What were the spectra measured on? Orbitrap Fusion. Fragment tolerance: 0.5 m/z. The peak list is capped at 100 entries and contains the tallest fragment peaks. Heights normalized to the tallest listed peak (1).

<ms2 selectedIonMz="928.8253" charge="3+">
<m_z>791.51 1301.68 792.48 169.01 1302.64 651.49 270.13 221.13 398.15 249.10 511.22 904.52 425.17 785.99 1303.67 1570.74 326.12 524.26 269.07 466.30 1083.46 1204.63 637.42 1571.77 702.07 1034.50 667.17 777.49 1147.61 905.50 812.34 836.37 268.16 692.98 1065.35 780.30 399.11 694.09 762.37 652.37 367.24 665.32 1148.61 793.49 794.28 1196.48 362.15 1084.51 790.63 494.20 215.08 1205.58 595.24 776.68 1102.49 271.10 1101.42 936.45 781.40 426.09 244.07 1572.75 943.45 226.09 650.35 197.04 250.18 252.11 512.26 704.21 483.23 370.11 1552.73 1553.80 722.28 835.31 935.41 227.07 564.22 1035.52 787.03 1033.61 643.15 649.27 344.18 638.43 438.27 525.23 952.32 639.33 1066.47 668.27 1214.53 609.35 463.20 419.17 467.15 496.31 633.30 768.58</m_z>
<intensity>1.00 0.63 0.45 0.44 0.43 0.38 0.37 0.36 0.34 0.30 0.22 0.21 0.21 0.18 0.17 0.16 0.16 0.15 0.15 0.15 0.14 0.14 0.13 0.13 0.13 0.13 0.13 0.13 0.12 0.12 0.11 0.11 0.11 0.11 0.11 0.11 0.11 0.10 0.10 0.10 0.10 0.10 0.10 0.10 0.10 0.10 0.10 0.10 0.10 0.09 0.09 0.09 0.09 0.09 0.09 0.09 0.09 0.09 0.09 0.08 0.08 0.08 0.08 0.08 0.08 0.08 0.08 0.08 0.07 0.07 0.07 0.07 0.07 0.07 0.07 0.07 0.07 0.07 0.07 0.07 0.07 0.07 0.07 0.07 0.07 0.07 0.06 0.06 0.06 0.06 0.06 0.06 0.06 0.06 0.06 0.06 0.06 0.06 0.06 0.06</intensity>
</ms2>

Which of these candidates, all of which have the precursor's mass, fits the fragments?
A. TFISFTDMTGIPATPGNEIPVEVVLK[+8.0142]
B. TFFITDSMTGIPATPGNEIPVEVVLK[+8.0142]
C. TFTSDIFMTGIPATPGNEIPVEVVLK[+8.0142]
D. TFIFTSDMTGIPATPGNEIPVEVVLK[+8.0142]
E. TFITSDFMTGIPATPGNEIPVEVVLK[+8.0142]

E, peptide TFITSDFMTGIPATPGNEIPVEVVLK[+8.0142]. Matched ions (b and y): 21 for A, 20 for B, 21 for C, 21 for D and 23 for E.

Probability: 99%
Matched peaks:
a2: 221.13
b2: 249.10
y2: 268.16
b3-H2O: 344.18
b3: 362.15
y3: 367.24
b4: 463.20
y4: 466.30
y4 13C: 467.15
y5: 595.24
y12²⁺: 651.49
b6: 665.32
y13-H2O²⁺: 692.98
y13²⁺: 702.07
y15²⁺: 785.99
y7: 791.51
y7 13C: 792.48
b7: 812.34
y8: 904.52
y8 13C: 905.50
b8: 943.45
y9: 1033.61
b10-H2O: 1083.46
b10-H2O 13C: 1084.51
b10: 1101.42
y10: 1147.61
y10 13C: 1148.61
b11-H2O: 1196.48
y11: 1204.63
y11 13C: 1205.58
b11: 1214.53
y12: 1301.68
y12 13C: 1302.64
y15: 1570.74
y15 13C: 1571.77